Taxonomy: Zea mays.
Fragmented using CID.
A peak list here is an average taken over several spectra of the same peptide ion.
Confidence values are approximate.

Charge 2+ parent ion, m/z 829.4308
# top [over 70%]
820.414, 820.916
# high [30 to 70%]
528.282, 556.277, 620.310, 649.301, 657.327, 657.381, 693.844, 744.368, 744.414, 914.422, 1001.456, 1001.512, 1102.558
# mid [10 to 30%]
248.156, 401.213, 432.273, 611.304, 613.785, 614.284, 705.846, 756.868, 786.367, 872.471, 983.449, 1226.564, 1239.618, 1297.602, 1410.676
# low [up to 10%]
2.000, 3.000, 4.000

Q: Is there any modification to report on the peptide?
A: No modifications to list.

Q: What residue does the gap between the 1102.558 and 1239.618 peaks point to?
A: The difference is 137.060, which corresponds to histidine (H), residue mass 137.059.

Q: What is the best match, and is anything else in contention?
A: GITFHTEQSPQAITK
Assignment confidence: confident

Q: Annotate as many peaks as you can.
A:
- y2, 248.156
- y4, 432.273
- y6, 657.381
- y7, 744.414
- y8, 872.471
- y9, 1001.512
- y10, 1102.558
- y11, 1239.618
- y11++, 620.310
- y12++, 693.844
- y13++, 744.368
- b5, 556.277
- b6, 657.327
- b7, 786.367
- b8, 914.422
- b9, 1001.456
- b11, 1226.564
- b11++, 613.785
- b12, 1297.602
- b12++, 649.301
- b13, 1410.676
- b13++, 705.846
- y11-H2O++, 611.304
- b4-H2O, 401.213
- b9-H2O, 983.449
- a5, 528.282
- prec-H2O++, 820.414
- prec-H2O++ M+1, 820.916